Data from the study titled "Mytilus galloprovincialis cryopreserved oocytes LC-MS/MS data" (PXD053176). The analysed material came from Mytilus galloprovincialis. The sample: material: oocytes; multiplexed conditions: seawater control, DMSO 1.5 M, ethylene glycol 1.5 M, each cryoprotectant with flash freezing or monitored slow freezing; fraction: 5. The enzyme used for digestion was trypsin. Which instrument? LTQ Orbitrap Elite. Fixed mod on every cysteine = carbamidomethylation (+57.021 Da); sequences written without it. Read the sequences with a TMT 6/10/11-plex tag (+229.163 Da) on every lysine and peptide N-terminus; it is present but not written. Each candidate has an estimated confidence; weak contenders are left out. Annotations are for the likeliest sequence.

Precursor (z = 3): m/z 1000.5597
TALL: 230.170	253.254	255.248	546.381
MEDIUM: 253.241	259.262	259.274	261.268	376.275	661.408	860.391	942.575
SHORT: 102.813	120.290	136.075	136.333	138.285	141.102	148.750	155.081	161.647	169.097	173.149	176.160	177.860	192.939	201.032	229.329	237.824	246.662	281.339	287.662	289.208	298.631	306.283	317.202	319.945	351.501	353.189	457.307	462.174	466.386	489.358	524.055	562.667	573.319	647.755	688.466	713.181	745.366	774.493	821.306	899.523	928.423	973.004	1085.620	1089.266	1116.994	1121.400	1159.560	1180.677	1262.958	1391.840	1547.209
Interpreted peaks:
* 230.170 = intact tag
* 289.208 = a1+
* 317.202 = b1+
* 376.275 = y1+
* 489.358 = y2+
* 546.381 = y3+
* 573.319 = b4+
* 661.408 = y4+
* 745.366 = b6+
* 774.493 = y5+
* 860.391 = b7+
* 942.575 = y7+
* 973.004 = b14++
* 1159.560 = b9+
Interpretation: SGAQGDDWIKAEIDIPAIN[+0.9840]GLK
Confidence: 99%
Other contenders: -
PTMs: deamidation on N19
Molecular formula: C126[13C]12H222N29[15N]3O41
Calculated mass: 2998.6584 Da
Error: -0.4 ppm
Share of listed intensity explained: 34%
Bonds covered: 12 of 21
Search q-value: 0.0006
Observed mass: 2998.657 Da
Order taken from the database: G2-Q4, G5-D6, W8-I9, K10-D14, P16-A17